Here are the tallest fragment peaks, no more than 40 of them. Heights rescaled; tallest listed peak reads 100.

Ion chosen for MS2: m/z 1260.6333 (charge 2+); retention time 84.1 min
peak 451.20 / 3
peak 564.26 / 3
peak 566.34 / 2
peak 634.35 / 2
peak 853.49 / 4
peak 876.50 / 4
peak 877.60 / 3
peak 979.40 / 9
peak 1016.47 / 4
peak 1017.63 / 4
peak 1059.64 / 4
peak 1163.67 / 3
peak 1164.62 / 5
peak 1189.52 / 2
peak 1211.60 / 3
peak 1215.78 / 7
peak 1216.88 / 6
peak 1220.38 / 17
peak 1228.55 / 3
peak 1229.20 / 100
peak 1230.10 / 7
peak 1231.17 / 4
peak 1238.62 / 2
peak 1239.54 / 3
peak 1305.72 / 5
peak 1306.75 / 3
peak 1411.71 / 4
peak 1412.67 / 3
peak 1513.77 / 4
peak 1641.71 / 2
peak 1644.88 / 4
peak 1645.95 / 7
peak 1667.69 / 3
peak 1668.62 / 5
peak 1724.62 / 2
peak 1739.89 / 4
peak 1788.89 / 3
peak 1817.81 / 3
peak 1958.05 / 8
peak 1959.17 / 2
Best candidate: (tmtpro)-AGSNVM(ox)QTFTFYASEDK(tmtpro)
Assignment confidence: good
Close rivals: none found
Molecular formula: C99[13C]14H172N22[15N]4O36S
Intensity explained: 14%
Cleavages seen: 7 of 16
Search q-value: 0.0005
Identified fragments:
451.20 → y1
566.34 → y2
853.49 → y5
1016.47 → y6
1163.67 → y7
1411.71 → y9
634.35 → b4
1667.69 → b12
1238.62 → b9-H2O
1239.54 → b9-NH3
1228.55 → a9
1412.67 → y9+i

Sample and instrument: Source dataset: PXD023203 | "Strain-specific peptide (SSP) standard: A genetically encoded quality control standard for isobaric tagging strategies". The sample was sourced from Mus musculus. Sample conditions: material: liver; mixed channels: liver from 8 mouse strains (129S1/SvImJ, A/J, C57BL/6J, CAST/EiJ, NOD/ShiLtJ, NZO/HlLtJ, PWK/PhJ, WSB/EiJ). Digestion enzyme: trypsin. Instrument: Orbitrap Eclipse, CID. Low-resolution MS/MS; allow 0.5 m/z on fragment masses.